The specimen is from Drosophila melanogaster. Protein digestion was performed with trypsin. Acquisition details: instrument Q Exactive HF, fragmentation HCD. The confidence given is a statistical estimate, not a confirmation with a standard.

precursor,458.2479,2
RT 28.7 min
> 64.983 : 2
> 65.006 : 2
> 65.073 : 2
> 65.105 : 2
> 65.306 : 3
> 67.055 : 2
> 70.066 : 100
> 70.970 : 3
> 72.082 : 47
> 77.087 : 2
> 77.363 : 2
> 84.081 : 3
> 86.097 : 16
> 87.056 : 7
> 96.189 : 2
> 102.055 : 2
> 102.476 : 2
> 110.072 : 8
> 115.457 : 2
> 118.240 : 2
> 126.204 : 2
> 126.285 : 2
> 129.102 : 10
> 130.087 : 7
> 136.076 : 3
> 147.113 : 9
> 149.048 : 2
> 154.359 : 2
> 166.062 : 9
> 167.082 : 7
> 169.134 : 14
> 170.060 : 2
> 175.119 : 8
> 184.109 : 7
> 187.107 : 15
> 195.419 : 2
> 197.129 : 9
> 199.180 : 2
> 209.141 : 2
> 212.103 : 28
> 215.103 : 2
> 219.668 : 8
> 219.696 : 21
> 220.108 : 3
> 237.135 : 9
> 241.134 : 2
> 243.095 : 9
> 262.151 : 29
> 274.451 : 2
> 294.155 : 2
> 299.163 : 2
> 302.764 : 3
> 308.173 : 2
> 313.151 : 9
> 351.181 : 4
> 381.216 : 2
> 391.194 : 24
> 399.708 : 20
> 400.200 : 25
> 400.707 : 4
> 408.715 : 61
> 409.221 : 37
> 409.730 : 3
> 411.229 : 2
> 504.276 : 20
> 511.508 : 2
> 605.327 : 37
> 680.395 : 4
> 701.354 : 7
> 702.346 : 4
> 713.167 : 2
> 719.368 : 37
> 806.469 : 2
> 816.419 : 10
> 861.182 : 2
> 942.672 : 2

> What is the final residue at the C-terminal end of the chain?
R, that is, arginine.

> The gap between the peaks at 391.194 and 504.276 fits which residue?
The residue mass of leucine or isoleucine (L/I) is 113.084, which matches the gap of 113.082.

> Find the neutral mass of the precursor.
Computed: 914.481 Da. Method: (m/z − 1.00728) × 2.

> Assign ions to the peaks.
- y1 +R, 175.119
- y2 +S, 262.151
- y3 +E, 391.194
- y4 +L, 504.276
- y5 +T, 605.327
- y6 +N, 719.368
- y7 +P, 816.419
- y7++, 408.715
- b2 +VP, 197.129
- y6-H2O, 701.354
- y6-NH3, 702.346
- y6-H2O++, 351.181
- y7-H2O++, 399.708
- y7-NH3++, 400.200
- a2, 169.134
- internal PN-CO, 184.109
- internal PN, 212.103
- internal PNT, 313.151
- immonium P, 70.066
- immonium V, 72.082
- immonium L/I, 86.097
- immonium N, 87.056
- immonium E, 102.055

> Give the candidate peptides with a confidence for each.
VPNTLESR [0.99]